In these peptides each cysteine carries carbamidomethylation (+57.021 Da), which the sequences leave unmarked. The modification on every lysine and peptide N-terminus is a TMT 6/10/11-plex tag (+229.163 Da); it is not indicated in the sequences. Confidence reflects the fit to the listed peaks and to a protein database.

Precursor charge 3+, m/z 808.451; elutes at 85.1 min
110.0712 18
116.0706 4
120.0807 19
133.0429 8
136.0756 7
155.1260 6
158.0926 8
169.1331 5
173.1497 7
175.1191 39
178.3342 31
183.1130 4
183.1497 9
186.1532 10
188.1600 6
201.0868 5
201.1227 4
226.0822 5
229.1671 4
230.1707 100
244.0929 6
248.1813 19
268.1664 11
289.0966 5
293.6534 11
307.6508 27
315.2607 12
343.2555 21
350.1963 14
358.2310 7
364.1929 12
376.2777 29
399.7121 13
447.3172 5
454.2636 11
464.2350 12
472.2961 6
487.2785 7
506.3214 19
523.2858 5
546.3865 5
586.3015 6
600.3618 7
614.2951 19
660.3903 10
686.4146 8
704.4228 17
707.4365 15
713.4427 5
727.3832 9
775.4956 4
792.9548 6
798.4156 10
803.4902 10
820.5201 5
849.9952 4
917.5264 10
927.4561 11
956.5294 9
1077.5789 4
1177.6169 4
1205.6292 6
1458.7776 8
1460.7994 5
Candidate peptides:
1. IYPTVNCQPLGMISLMK (confidence 99%)
Calculated mass: 2422.3192 Da; Matched intensity: 38%; Cleavages seen: 9 of 16; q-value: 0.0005; Precursor neutral mass: 2422.331 Da; Residues the ladder does not order: P3-T4, C7-Q8, P9-M12, S14-M16
Peak identities: 133.0429 = immonium C(cam); 136.0756 = immonium Y; 230.1707 = whole tag; 268.1664 = int(PLG); 315.2607 = a1; 343.2555 = b1; 376.2777 = y1; 506.3214 = b2; 686.4146 = b4-H2O; 704.4228 = b4; 707.4365 = y4; 775.4956 = a5; 803.4902 = b5; 820.5201 = y5; 917.5264 = b6; 1205.6292 = b8

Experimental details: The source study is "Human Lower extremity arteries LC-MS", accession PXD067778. Origin (species): Homo sapiens. Conditions of this sample: material: lower extremity artery. The digesting enzyme was trypsin. Instrument: TripleTOF 5600, HCD.